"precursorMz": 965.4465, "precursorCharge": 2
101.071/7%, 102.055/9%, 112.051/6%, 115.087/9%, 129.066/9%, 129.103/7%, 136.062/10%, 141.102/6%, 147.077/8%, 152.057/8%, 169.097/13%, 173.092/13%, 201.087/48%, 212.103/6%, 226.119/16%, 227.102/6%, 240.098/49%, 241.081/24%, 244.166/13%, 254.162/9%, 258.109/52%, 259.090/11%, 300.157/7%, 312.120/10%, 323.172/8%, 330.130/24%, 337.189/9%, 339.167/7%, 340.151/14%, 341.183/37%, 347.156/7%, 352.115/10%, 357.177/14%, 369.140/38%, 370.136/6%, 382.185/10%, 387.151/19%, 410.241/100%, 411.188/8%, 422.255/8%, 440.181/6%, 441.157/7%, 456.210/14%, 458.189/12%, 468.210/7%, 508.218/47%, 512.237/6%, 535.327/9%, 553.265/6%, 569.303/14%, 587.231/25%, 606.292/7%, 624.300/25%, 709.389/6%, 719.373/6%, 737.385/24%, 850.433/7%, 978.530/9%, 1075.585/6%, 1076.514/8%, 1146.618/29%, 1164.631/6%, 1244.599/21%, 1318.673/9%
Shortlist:
  AEEQEVPAPASEAIPS(ph)PK	probable
PTMs: phosphorylation on S16
Elemental formula: C80H129N20O33P
Matched intensity: 50%
Backbone bonds with an ion: 8 of 17
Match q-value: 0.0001
Protein match: Histone-lysine N-methyltransferase, H3 lysine-36 specific (set-2, Q7RZU4)
Location: 819-836
Organism: Neurospora crassa
Order not shown by the fragments: A1-E2, P7-A8, P9-I14, P15-S16, P17-K18
Ion assignments: 101.07 [immonium Q]; 102.06 [immonium E]; 129.10 [y_1-H2O]; 173.09 [a_2]; 201.09 [b_2]; 244.17 [y_2]; 312.12 [b_3-H2O]; 330.13 [b_3]; 337.19 [int(PAPA)]; 339.17 [int(QEV-H2O)]; 357.18 [int(QEV)]; 369.14 [int(EEQ-H2O)]; 387.15 [int(EEQ)]; 410.24 [y_4-H3PO4]; 440.18 [b_4-H2O]; 456.21 [int(PASEA)]; 458.19 [b_4]; 508.22 [y_4]; 553.27 [int(PAPASE)]; 587.23 [b_5]; 978.53 [y_10-H3PO4]; 1076.51 [y_10]; 1146.62 [y_12-H3PO4]; 1244.60 [y_12]

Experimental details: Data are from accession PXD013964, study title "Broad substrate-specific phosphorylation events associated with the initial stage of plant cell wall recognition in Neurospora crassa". The biological material was derived from Neurospora crassa. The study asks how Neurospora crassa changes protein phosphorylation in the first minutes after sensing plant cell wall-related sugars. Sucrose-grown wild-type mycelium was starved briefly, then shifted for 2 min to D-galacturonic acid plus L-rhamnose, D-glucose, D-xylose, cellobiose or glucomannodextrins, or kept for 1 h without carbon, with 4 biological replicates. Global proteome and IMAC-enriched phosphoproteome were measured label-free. Digestion: trypsin. Recorded on Q Exactive.